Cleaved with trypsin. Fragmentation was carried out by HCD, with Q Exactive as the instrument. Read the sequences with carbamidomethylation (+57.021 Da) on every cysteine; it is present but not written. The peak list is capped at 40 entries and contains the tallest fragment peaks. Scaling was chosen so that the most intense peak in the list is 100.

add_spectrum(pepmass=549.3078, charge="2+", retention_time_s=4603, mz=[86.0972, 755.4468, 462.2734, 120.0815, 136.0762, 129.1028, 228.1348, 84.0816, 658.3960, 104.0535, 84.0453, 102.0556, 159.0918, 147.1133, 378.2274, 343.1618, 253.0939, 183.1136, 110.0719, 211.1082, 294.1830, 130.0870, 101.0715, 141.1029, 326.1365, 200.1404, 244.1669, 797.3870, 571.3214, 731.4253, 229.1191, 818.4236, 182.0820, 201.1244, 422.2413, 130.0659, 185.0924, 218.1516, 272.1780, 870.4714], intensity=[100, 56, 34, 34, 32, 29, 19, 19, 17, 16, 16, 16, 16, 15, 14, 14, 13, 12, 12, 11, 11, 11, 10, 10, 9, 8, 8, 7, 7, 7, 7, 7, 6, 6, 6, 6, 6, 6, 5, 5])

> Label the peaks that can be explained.
147.1133: y1+ +K | 218.1516: y2+ +A | 462.2734: y4+ +PF | 658.3960: y6+ +PV | 755.4468: y7+ +P | 378.2274: y7++ | 870.4714: y8+ +D | 228.1348: b2+ +LN | 343.1618: b3+ +D | 129.1028: y1-H2O+ | 130.0870: y1-NH3+ | 201.1244: y2-NH3+ | 211.1082: b2-NH3+ | 326.1365: b3-NH3+ | 200.1404: a2+ | 294.1830: int(PPV) | 84.0816: imm K-NH3 | 86.0972: imm L/I | 120.0815: imm F

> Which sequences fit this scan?
LNDPPVPFAK
Confidence: high, 99%

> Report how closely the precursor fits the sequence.
The deviation from the calculated m/z of 549.3031 is +8.5 ppm.